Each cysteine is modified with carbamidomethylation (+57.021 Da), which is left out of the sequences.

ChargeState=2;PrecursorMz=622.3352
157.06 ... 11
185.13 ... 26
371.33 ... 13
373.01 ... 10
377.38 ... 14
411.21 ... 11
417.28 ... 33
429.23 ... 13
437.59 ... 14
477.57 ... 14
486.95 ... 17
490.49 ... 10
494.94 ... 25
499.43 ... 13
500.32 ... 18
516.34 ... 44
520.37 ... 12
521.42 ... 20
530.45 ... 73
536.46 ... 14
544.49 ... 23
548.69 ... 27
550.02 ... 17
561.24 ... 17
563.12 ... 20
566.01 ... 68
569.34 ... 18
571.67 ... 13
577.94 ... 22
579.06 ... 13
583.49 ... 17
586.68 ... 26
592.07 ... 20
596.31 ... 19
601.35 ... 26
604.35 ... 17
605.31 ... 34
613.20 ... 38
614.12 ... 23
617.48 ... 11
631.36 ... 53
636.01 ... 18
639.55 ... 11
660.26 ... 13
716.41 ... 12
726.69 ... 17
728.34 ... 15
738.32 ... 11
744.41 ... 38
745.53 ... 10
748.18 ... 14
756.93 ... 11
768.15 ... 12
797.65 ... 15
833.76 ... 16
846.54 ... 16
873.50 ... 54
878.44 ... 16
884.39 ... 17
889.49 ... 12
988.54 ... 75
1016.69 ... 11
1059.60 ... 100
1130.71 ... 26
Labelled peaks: 417.28 y4 | 516.34 y5 | 631.36 y6 | 744.41 y7 | 873.50 y8 | 988.54 y9 | 494.94 y9^2 | 1059.60 y10 | 530.45 y10^2 | 1130.71 y11 | 566.01 y11^2 | 185.13 b2 | 371.33 b4 | 500.32 b5 | 728.34 b7 | 884.39 b9 | 157.06 a2 or y1-H2O | 613.20 parent-H2O^2 | 745.53 y7 isotope
Candidate sequences:
1) LAADELDVGKGR 0.99
Molecular formula: C52H90N16O19
Explained intensity: 50%
Cleavages seen: 9 of 11
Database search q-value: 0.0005
Order taken from the database: K10-R12

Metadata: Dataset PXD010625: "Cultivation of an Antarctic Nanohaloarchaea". The sample: run type: fraction series; organism: Candidatus Nanohaloarchaeum antarcticus with Halorubrum lacusprofundi (enrichment co-culture); material: cells (whole cell protein extract); extract: SDS-PAGE gel slice, in-gel trypsin digest; fraction: gel slice 175-315 kDa. The peptides come from proteins digested with trypsin. Note that the instrument was Orbitrap Fusion Lumos. Expect fragment mass errors of up to 0.5 m/z.